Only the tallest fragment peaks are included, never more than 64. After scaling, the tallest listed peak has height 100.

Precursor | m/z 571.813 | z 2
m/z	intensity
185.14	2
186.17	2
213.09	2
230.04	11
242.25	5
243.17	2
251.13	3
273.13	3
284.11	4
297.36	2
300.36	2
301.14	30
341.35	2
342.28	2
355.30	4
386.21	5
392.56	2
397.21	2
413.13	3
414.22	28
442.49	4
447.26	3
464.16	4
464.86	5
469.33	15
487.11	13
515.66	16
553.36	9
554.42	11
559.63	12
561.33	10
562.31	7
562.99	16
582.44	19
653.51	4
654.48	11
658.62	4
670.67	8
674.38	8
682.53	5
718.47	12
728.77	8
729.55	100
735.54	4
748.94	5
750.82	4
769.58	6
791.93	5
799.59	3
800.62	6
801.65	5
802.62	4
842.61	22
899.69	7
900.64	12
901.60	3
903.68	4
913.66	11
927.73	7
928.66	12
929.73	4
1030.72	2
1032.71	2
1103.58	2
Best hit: NDAIFINIGR[Label:13C(6)15N(4)] (confidence 99%)
Mods: a heavy SILAC label on R10 | Chemical formula: C44[13C]6H81N11[15N]4O15 | Theoretical neutral mass: 1141.6119 Da | Share of listed intensity explained: 54% | Bonds covered: 8 of 9 | Protein's organism: Staphylococcus aureus | Residues the ladder does not order: N1-D2
Assigned peaks:
185.14	2	y1
186.17	2	unknown
213.09	2	b2-NH3
230.04	11	b2
242.25	5	y2
243.17	2	unknown
251.13	3	unknown
273.13	3	a3
284.11	4	b3-NH3
297.36	2	unknown
300.36	2	unknown
301.14	30	b3
341.35	2	unknown
342.28	2	unknown
355.30	4	y3
386.21	5	a4
392.56	2	unknown
397.21	2	b4-NH3
413.13	3	unknown
414.22	28	b4
442.49	4	unknown
447.26	3	unknown
464.16	4	unknown
464.86	5	unknown
469.33	15	y4
487.11	13	unknown
515.66	16	unknown
553.36	9	unknown
554.42	11	unknown
559.63	12	unknown
561.33	10	b5
562.31	7	unknown
562.99	16	p-H2O++
582.44	19	y5
653.51	4	unknown
654.48	11	unknown
658.62	4	unknown
670.67	8	unknown
674.38	8	b6
682.53	5	unknown
718.47	12	unknown
728.77	8	unknown
729.55	100	y6
735.54	4	unknown
748.94	5	unknown
750.82	4	unknown
769.58	6	unknown
791.93	5	unknown
799.59	3	unknown
800.62	6	unknown
801.65	5	unknown
802.62	4	unknown
842.61	22	y7
899.69	7	unknown
900.64	12	unknown
901.60	3	unknown
903.68	4	unknown
913.66	11	y8
927.73	7	unknown
928.66	12	unknown
929.73	4	unknown
1030.72	2	unknown
1032.71	2	unknown
1103.58	2	unknown

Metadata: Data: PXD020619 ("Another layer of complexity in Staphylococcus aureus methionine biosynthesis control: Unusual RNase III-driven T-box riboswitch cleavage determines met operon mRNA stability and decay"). The material is from Staphylococcus aureus subsp. aureus str. Newman. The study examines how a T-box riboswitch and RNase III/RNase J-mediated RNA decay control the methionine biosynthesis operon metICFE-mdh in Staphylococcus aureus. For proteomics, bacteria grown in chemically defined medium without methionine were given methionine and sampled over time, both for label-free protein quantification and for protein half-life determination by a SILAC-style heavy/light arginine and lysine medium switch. The sample: strain: Newman; material: cells; medium: chemically defined medium without methionine; treatment: methionine addition after methionine deprivation; dose: 10 mM methionine. Peptides were generated by digestion with trypsin. Low-resolution MS/MS; allow 0.5 m/z on fragment masses.